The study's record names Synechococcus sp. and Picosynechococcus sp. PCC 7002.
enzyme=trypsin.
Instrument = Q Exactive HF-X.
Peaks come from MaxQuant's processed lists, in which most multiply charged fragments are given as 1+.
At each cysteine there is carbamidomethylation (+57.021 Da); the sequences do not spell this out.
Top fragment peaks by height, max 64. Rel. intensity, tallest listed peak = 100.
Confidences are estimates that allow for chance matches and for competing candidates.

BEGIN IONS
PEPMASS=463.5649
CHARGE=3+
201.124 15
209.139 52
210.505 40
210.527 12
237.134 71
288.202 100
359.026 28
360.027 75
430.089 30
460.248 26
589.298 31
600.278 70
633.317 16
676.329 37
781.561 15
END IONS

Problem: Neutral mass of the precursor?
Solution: Taking the proton mass 1.00728 off the m/z and then multiplying by 3 gives 1387.673 Da.

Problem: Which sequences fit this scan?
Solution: HVTFDISEGDLR - 99%

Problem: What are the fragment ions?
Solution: 201.124 -> int. VT, 209.139 -> a2, 237.134 -> b2, 288.202 -> y2, 460.248 -> y4, 589.298 -> y5, 600.278 -> b5, 676.329 -> y6

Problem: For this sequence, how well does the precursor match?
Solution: Using the theoretical m/z of 463.5650, one obtains an error of -0.2 ppm.